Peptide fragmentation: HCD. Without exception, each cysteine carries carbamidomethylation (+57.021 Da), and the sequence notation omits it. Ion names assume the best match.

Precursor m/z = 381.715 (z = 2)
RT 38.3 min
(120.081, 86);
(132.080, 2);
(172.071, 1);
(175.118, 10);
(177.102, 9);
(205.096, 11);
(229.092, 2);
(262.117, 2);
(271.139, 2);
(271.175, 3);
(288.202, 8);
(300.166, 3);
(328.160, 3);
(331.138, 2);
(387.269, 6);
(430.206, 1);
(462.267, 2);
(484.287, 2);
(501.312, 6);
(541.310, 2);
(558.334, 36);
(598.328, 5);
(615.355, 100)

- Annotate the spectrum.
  {"175.12": "y1", "288.20": "y2", "387.27": "y3", "501.31": "y4", "558.33": "y5", "615.36": "y6", "205.10": "b2", "262.12": "b3", "271.18": "y2-17", "484.29": "y4-17", "541.31": "y5-17", "598.33": "y6-17", "177.10": "a2", "172.07": "GN internal", "229.09": "GGN internal", "271.14": "GNV internal", "328.16": "GGNV internal", "120.08": "imm F"}

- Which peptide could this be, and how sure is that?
  - FGGNVIR - very high

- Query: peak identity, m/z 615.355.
  m/z 615.355 is identified as y6, representing the last 6 residues (GGNVIR), charge 1+.